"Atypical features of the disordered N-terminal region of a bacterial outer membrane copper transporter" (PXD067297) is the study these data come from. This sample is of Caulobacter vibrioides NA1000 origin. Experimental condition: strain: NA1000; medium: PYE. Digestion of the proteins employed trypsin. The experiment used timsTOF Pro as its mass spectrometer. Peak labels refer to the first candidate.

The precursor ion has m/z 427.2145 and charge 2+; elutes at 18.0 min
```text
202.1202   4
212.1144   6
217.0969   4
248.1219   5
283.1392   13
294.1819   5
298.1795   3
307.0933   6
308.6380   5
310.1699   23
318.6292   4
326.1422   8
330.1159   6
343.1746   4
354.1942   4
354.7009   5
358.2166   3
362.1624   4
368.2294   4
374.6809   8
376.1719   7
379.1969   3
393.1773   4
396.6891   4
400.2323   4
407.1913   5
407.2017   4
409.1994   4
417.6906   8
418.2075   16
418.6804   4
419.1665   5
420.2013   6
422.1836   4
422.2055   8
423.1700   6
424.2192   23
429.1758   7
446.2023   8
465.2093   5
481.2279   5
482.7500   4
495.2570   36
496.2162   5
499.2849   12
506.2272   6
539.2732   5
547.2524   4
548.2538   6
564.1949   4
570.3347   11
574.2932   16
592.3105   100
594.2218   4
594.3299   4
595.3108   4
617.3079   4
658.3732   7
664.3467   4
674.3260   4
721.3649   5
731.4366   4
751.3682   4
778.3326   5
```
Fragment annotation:
  283.1392 internal PAN
  407.1913 y3-NH3
  418.2075 p-H2O++
  424.2192 y3
  446.2023 internal PANY
  495.2570 y4
  592.3105 y5
Rank 1: NFPANYK
Probability: 90%
Also possible: -
PTMs: none
Calculated monoisotopic mass: 852.4130 Da
Precursor error: +1.7 ppm
Matched intensity: 39%
Cleavages seen: 3 of 6
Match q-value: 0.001
Source protein: Efflux pump membrane transporter (acrB2, A0A0H3C4R5)
Position in protein: 317-323
Organism: Caulobacter vibrioides